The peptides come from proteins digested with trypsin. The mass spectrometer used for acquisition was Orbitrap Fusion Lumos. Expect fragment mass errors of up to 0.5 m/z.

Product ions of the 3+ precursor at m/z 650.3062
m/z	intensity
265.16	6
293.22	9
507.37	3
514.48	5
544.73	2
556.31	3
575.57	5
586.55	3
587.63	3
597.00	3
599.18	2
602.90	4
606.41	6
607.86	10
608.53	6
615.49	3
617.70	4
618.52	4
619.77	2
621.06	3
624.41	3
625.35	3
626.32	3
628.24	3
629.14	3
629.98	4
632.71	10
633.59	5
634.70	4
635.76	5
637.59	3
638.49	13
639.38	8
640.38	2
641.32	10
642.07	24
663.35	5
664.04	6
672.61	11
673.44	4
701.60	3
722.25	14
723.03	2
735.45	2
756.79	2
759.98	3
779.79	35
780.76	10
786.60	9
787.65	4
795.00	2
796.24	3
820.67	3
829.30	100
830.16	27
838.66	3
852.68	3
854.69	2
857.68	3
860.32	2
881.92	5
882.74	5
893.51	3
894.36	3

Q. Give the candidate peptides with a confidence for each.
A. YEVDVEPDDSVDVKPDK (0.99)

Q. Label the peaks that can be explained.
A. y15 2+ 829.30, y14 2+ 779.79, y13 2+ 722.25, y12 2+ 672.61, y11 2+ 607.86, b2 293.22, b5 606.41, a2 265.16, b6 735.45